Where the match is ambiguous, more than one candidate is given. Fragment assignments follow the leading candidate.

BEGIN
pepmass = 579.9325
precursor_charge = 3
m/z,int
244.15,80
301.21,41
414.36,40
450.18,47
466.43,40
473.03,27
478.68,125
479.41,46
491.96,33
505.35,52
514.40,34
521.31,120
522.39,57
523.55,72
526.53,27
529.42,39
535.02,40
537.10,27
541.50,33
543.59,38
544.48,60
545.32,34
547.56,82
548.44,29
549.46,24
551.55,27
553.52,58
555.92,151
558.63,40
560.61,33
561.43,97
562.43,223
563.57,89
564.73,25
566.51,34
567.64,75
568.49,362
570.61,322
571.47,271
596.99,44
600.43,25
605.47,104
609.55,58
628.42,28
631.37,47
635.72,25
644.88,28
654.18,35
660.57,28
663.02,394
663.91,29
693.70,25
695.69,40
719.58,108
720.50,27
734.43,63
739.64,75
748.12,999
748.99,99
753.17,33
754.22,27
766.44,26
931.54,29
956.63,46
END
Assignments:
| m/z | ion |
|---|---|
| 450.18 | y3 |
| 521.31 | y4 |
| 766.44 | y6 |
| 505.35 | y8^2+ |
| 555.92 | y9^2+ |
| 605.47 | y10^2+ |
| 663.02 | y11^2+ |
| 719.58 | y12^2+ |
| 748.12 | y13^2+ |
| 244.15 | b2 |
| 301.21 | b3 |
| 628.42 | b6 |
Candidate: DQGLDVTKDNMAM(ox)QR (0.99)
Mods: oxidation on M13; Chemical formula: C68H116N22O27S2; Mass error: -3.7 ppm; Backbone bonds with an ion: 9 of 14; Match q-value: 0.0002; Measured neutral mass: 1736.776 Da; Order taken from the database: D1-Q2, K8-D9, N10-M11, M13-R15

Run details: The sample derives from Magallana gigas. Recorded for this sample: material: gill mitochondria; extract: phosphoprotein-enriched mitochondrial proteins. Peptides were produced with trypsin as the protease. The fragment scans are low resolution (about ±0.5 m/z).